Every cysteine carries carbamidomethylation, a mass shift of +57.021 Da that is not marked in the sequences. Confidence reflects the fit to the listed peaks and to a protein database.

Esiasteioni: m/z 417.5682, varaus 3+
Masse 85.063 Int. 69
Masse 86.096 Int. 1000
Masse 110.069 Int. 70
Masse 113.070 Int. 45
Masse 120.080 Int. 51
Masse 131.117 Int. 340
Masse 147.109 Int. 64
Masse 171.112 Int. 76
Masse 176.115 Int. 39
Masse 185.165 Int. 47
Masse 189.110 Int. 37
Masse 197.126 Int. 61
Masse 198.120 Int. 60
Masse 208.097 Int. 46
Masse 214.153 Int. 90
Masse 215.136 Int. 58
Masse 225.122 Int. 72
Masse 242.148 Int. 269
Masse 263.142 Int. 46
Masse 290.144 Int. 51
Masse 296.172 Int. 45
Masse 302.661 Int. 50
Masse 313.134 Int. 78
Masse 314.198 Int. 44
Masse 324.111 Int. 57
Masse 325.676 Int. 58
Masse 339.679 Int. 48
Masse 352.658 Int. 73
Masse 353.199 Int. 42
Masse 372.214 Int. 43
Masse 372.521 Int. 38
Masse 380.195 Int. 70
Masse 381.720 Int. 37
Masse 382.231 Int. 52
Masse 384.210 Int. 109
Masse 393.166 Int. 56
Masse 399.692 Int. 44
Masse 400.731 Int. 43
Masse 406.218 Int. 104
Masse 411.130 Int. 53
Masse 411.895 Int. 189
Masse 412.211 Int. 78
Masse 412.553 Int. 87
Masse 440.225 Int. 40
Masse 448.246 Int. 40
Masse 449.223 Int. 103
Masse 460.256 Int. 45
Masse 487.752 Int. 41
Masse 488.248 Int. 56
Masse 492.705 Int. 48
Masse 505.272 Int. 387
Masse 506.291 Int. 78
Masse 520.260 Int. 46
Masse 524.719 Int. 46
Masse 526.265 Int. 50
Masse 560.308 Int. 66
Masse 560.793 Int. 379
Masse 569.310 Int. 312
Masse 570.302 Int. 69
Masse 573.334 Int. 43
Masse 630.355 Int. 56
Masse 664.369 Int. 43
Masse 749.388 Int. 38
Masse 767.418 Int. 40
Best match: LQLEHGLAVDR (confidence 99%)
Modifications: none
Share of listed intensity explained: 57%
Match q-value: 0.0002
Observed mass: 1249.683 Da
Labelled peaks:
Masse 85.063 Int. 69 <n/a>
Masse 86.096 Int. 1000 <Imm-L/I>
Masse 110.069 Int. 70 <Imm-H>
Masse 113.070 Int. 45 <n/a>
Masse 120.080 Int. 51 <n/a>
Masse 131.117 Int. 340 <n/a>
Masse 147.109 Int. 64 <n/a>
Masse 171.112 Int. 76 <int(GL)>
Masse 176.115 Int. 39 <n/a>
Masse 185.165 Int. 47 <n/a>
Masse 189.110 Int. 37 <n/a>
Masse 197.126 Int. 61 <n/a>
Masse 198.120 Int. 60 <n/a>
Masse 208.097 Int. 46 <n/a>
Masse 214.153 Int. 90 <a2>
Masse 215.136 Int. 58 <n/a>
Masse 225.122 Int. 72 <b2-NH3>
Masse 242.148 Int. 269 <b2>
Masse 263.142 Int. 46 <n/a>
Masse 290.144 Int. 51 <y2>
Masse 296.172 Int. 45 <n/a>
Masse 302.661 Int. 50 <b5-NH3^2>
Masse 313.134 Int. 78 <n/a>
Masse 314.198 Int. 44 <n/a>
Masse 324.111 Int. 57 <n/a>
Masse 325.676 Int. 58 <n/a>
Masse 339.679 Int. 48 <b6^2>
Masse 352.658 Int. 73 <n/a>
Masse 353.199 Int. 42 <n/a>
Masse 372.214 Int. 43 <n/a>
Masse 372.521 Int. 38 <n/a>
Masse 380.195 Int. 70 <int(LEH)>
Masse 381.720 Int. 37 <n/a>
Masse 382.231 Int. 52 <n/a>
Masse 384.210 Int. 109 <y7^2>
Masse 393.166 Int. 56 <n/a>
Masse 399.692 Int. 44 <n/a>
Masse 400.731 Int. 43 <n/a>
Masse 406.218 Int. 104 <n/a>
Masse 411.130 Int. 53 <n/a>
Masse 411.895 Int. 189 <precursor-NH3^3>
Masse 412.211 Int. 78 <n/a>
Masse 412.553 Int. 87 <n/a>
Masse 440.225 Int. 40 <y8-NH3^2>
Masse 448.246 Int. 40 <n/a>
Masse 449.223 Int. 103 <n/a>
Masse 460.256 Int. 45 <y4>
Masse 487.752 Int. 41 <n/a>
Masse 488.248 Int. 56 <n/a>
Masse 492.705 Int. 48 <n/a>
Masse 505.272 Int. 387 <y9^2>
Masse 506.291 Int. 78 <n/a>
Masse 520.260 Int. 46 <n/a>
Masse 524.719 Int. 46 <n/a>
Masse 526.265 Int. 50 <n/a>
Masse 560.308 Int. 66 <y10-H2O^2>
Masse 560.793 Int. 379 <y10-NH3^2>
Masse 569.310 Int. 312 <y10^2>
Masse 570.302 Int. 69 <n/a>
Masse 573.334 Int. 43 <y5>
Masse 630.355 Int. 56 <y6>
Masse 664.369 Int. 43 <n/a>
Masse 749.388 Int. 38 <n/a>
Masse 767.418 Int. 40 <y7>

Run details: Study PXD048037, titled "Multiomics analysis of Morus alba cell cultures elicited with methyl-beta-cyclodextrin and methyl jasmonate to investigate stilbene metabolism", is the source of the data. Material from Morus alba was analysed. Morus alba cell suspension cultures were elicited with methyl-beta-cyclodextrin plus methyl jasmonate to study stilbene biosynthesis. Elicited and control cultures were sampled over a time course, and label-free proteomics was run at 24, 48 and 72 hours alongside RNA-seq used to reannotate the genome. The sample: material: suspension culture cells; extract: total protein, phenol extraction, tryptic digest; time: 24 h. Proteins were subjected to digestion with trypsin. The instrument in this experiment was 6550 iFunnel Q-TOF LC/MS; ions were fragmented by CID.